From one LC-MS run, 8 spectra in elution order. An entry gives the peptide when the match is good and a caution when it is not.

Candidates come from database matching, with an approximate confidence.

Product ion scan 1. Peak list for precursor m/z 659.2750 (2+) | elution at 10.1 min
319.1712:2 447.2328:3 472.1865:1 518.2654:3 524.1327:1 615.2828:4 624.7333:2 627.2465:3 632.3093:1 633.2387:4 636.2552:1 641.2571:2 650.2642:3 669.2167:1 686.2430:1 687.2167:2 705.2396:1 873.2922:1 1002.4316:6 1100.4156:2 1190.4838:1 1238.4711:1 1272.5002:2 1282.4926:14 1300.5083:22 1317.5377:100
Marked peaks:
y3	319.1712
y5	447.2328
y6	518.2654
y7	632.3093
b6	686.2430
y7-NH3	615.2828
b6-NH3	669.2167
precursor-H2O^2	650.2642
precursor	1317.5377
Best candidate: EADGYQNAGASGR + a sodium ion in place of a proton (+21.982 Da) (site open)
Estimated probability: 40%
Alternative assignments: something else [60%]
Precursor neutral mass: 1316.535 Da

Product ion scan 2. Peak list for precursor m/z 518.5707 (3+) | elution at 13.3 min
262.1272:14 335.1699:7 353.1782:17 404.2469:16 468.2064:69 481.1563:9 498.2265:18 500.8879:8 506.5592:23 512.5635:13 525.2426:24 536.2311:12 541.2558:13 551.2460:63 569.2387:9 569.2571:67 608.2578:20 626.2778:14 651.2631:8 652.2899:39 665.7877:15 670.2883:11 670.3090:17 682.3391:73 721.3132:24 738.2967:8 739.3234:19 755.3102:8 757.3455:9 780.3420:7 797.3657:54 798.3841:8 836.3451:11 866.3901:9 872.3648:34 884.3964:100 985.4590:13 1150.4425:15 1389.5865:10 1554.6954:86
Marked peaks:
y3	404.2469
y5	682.3391
y6	797.3657
y7	884.3964
y8	985.4590
b3	353.1782
b4	468.2064
b5	569.2571
b6	670.3090
b7	757.3455
b8	872.3648
b10	1150.4425
y6-NH3	780.3420
y7-H2O	866.3901
b3-H2O	335.1699
b5-H2O	551.2460
b6-H2O	652.2899
b7-H2O	739.3234
b12-H2O	1389.5865
precursor-H2O^3	512.5635
int SDYD	481.1563
int YDKE	536.2311
Best candidate: QIE[Dehydrated]DTTSDYDKEK
Estimated probability: 40%
Alternative assignments: QIEDT[Dehydrated]TSDYDKEK [20%]; QIED[Dehydrated]TTSDYDKEK [10%]; something else [30%]
Precursor neutral mass: 1552.690 Da

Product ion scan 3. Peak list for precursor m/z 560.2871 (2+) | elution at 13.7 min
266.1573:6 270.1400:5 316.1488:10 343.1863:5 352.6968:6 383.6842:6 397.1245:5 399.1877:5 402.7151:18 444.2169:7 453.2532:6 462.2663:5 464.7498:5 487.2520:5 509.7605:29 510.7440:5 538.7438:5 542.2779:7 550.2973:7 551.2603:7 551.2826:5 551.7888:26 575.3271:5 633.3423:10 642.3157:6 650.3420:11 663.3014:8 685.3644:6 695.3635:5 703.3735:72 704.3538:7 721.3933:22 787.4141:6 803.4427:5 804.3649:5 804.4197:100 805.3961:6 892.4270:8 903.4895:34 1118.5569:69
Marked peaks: nothing assigned
Best candidate: none found
Precursor neutral mass: 1118.560 Da

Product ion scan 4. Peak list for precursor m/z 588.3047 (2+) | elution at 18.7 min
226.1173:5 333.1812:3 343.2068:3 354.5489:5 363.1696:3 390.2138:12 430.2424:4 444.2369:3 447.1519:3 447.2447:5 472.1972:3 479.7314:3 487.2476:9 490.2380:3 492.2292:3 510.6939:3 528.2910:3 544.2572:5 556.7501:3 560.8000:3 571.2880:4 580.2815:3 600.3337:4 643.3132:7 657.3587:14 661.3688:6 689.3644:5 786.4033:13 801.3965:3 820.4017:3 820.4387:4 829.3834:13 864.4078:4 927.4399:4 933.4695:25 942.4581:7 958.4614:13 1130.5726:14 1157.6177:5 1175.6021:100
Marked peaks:
y3	333.1812
y5	487.2476
y6	600.3337
y7	657.3587
y8	786.4033
y9	933.4695
b3	390.2138
b6	689.3644
b9	958.4614
b9^2	479.7314
b2-NH3	226.1173
a6	661.3688
precursor	1175.6021
Best candidate: GK[Carbamidomethyl]FEGLGPDAK
Estimated probability: 55%
Alternative assignments: [Carbamidomethyl]-GKFEGLGPDAK [15%]; something else [30%]
Precursor neutral mass: 1174.595 Da

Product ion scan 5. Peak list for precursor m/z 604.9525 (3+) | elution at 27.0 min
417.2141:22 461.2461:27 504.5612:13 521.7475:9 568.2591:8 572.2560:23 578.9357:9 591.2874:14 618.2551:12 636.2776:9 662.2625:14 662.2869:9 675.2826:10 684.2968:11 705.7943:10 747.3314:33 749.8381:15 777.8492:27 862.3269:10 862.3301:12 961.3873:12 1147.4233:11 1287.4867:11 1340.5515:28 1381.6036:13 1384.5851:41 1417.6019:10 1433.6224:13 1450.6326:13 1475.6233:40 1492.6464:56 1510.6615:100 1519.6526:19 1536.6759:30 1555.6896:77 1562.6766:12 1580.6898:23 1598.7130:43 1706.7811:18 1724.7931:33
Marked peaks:
y4	461.2461
y12-H2O^2	705.7943
b10-H2O^2	521.7475
Best candidate: GITINTAHVEYETANR + an aluminium ion in place of three protons (+23.958 Da) (site open)
Estimated probability: 40%
Alternative assignments: something else [60%]
Precursor neutral mass: 1811.836 Da

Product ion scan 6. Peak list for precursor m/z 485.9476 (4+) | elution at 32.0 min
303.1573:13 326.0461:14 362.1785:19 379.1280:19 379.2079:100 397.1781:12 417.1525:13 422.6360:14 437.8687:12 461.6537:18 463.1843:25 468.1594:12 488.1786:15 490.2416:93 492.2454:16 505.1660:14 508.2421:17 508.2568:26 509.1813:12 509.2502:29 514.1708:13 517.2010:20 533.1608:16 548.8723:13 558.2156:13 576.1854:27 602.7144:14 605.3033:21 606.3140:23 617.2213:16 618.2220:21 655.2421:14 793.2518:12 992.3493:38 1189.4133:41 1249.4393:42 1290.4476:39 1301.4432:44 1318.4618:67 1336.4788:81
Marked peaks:
y3	379.2079
y4	508.2568
y5	605.3033
y5^2	303.1573
b11	1249.4393
b12	1336.4788
y3-NH3	362.1785
y4-H2O	490.2416
b4-H2O	397.1781
b12-H2O	1318.4618
Best candidate: GKNDFDGFNTDSPEFGR + a calcium ion in place of two protons (+37.947 Da) (site open)
Estimated probability: 40%
Alternative assignments: something else [60%]
Precursor neutral mass: 1939.761 Da

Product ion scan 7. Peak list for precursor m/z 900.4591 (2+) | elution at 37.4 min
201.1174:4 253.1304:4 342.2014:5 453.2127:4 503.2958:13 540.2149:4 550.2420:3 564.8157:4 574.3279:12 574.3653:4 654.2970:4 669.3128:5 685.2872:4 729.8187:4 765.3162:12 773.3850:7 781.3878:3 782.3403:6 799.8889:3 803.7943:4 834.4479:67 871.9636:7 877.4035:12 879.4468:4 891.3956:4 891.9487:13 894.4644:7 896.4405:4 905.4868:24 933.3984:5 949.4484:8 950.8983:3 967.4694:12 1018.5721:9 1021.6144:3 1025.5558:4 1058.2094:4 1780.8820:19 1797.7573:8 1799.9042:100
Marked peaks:
y4	503.2958
y5	574.3279
y7	834.4479
y8	905.4868
y9	1018.5721
b8	782.3403
b6-H2O	540.2149
b8-NH3	765.3162
b10-NH3	949.4484
precursor-NH3^2	891.9487
precursor	1799.9042
Best candidate: NNGTNGLQ[Ammonia-loss]LAPYATVQR
Estimated probability: 10%
Alternative assignments: N[Ammonia-loss]NGTNGLQLAPYATVQR [10%]; NN[Ammonia-loss]GTNGLQLAPYATVQR [10%]; NNGTN[Ammonia-loss]GLQLAPYATVQR [10%]; something else [60%]
Precursor neutral mass: 1798.904 Da

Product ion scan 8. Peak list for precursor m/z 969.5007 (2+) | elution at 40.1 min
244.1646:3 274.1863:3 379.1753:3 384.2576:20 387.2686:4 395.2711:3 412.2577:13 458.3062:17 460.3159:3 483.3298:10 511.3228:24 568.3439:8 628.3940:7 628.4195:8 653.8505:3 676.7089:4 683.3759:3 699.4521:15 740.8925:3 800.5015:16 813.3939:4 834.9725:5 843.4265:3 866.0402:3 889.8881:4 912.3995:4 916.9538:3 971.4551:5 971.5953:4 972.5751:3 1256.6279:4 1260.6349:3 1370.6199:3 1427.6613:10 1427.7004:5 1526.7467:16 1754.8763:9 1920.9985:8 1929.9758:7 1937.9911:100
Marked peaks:
y2	274.1863
y3	387.2686
y4	458.3062
y6	628.4195
y7	699.4521
y8	800.5015
y14	1427.6613
y15	1526.7467
y16^2	813.3939
b5	412.2577
b6	511.3228
b7	568.3439
b8	683.3759
a5	384.2576
a6	483.3298
precursor	1937.9911
Best candidate: ALAGVVGDN[Ammonia-loss]DDQTAGIAIVR
Estimated probability: 55%
Alternative assignments: ALAGVVGDNDDQ[Ammonia-loss]TAGIAIVR [15%]; something else [30%]
Precursor neutral mass: 1936.987 Da

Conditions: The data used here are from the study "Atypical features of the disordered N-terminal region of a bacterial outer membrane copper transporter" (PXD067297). Organism: Caulobacter vibrioides NA1000. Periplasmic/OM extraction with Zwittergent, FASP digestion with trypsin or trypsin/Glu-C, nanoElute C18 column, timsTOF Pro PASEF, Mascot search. Recorded for this sample: strain: NA1000; medium: PYE. Digestion was done with trypsin. Acquired on timsTOF Pro.